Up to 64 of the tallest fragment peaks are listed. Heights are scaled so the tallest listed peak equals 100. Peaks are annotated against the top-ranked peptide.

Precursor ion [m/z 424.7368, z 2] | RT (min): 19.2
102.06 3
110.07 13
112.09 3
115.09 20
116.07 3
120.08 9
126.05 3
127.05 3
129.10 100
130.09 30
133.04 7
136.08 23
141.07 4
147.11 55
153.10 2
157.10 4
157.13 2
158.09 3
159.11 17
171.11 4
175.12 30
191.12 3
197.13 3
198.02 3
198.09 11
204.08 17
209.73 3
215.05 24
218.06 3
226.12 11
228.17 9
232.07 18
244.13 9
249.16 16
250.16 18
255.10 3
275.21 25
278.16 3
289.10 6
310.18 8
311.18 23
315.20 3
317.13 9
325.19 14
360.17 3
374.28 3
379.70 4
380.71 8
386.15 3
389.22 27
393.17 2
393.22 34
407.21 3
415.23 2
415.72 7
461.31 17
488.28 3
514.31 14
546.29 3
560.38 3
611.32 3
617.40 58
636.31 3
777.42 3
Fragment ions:
| m/z | ion |
|---|---|
| 147.11 | y1 +K |
| 275.21 | y2 +K |
| 374.28 | y3 +V |
| 461.31 | y4 +S |
| 560.38 | y5 +V |
| 617.40 | y6 +G |
| 777.42 | y7 +C(cam) |
| 389.22 | y7++ |
| 232.07 | b2 +AC(cam) |
| 289.10 | b3 +G |
| 129.10 | y1-H2O |
| 130.09 | y1-NH3 |
| 380.71 | y7-NH3++ |
| 204.08 | a2 |
| 226.12 | GVS-H2O internal |
| 244.13 | GVS internal |
| 315.20 | SVK internal |
| 317.13 | C(cam)GV internal |
| 133.04 | C(cam) immonium |
Likeliest peptide: AC(cam)GVSVKK (0.99)
Modifications: carbamidomethylation on C2; Chemical formula: C35H65N11O11S; Error: +0.6 ppm; Share of listed intensity explained: 52%; Bond coverage: 7 of 7; Organism: Homo sapiens; Observed mass: 847.459 Da

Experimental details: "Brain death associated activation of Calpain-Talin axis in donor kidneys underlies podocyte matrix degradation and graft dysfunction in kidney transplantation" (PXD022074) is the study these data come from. The sample was obtained from Homo sapiens. Conditions of this sample: run type: fraction series; material: kidney cortex biopsy, pooled; fraction: gel slice 12. Cleavage enzyme: trypsin. The spectra were recorded on Q Exactive HF.